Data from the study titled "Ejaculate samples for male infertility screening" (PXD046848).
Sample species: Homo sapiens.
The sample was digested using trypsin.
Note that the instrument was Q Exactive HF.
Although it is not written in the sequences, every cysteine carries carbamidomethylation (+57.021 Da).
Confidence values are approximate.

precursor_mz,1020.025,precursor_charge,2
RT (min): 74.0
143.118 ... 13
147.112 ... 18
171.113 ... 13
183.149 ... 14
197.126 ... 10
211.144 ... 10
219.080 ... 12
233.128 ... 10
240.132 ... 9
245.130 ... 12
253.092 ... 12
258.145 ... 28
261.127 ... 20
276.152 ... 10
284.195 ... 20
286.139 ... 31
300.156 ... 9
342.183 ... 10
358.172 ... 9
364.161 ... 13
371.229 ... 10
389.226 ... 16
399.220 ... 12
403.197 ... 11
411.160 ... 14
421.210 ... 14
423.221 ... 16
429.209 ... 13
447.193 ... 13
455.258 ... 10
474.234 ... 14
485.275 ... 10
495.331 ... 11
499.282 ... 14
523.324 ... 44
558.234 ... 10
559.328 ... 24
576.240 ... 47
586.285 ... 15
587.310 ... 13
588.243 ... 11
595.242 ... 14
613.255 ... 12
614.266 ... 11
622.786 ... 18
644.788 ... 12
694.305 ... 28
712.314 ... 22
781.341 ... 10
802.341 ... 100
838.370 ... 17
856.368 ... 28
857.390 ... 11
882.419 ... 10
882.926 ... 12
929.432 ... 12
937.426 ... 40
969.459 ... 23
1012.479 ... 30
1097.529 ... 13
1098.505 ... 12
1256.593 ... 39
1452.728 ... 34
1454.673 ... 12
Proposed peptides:
#1 GILM(+15.99)GVPVPFPIPEPDGCK | 99%
Modifications: oxidation on M4 | Chemical formula: C93H147N21O26S2 | Calculated monoisotopic mass: 2038.0268 Da | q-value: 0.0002 | From protein: NPC intracellular cholesterol transporter 2 (NPC2, P61916) | Residues: 76-94 | Observed mass: 2038.035 Da | Termini: one end was not made by the enzyme | Residues whose order the peaks leave open: G1-I2, M4-V6, P7-V8, P9-F10, P11-I12, P13-E14, P15-D16, G17-C18
Assignments: 143.118 -> a2, 147.112 -> y1, 171.113 -> b2, 284.195 -> b3, 364.161 -> y3, 523.324 -> b6-CH4SO, 558.234 -> y5-H2O, 576.240 -> y5, 802.341 -> y7, 1012.479 -> y9, 1256.593 -> y11, 1452.728 -> y13